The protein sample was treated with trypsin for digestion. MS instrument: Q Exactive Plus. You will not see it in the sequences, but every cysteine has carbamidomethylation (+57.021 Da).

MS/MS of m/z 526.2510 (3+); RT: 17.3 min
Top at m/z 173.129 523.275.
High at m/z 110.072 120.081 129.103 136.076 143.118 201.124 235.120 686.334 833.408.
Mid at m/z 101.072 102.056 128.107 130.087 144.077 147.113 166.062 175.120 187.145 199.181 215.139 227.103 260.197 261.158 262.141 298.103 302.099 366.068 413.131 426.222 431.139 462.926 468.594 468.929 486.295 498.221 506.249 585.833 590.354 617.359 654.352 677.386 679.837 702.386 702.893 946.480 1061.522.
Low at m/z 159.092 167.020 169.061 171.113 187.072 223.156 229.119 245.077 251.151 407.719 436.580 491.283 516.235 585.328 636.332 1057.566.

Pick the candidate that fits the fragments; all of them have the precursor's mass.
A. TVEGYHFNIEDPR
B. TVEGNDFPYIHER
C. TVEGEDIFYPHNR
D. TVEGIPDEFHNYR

C: TVEGEDIFYPHNR.

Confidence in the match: 0.99
What each peak is:
175.12: y_1 +R
426.22: y_3 +HN
523.28: y_4 +P
262.14: y_4^2
686.33: y_5 +Y
833.41: y_6 +F
1061.52: y_8 +DI
201.12: b_2 +TV
516.24: b_5 +EGE
506.25: y_4-NH3
498.22: b_5-H2O
173.13: a_2
169.06: internal-EG-H2O
187.07: internal-EG
229.12: internal-VE
235.12: internal-PH
245.08: internal-ED
261.16: internal-IF
302.10: internal-GED
431.14: internal-EGED
102.06: Imm-E
110.07: Imm-H
120.08: Imm-F
136.08: Imm-Y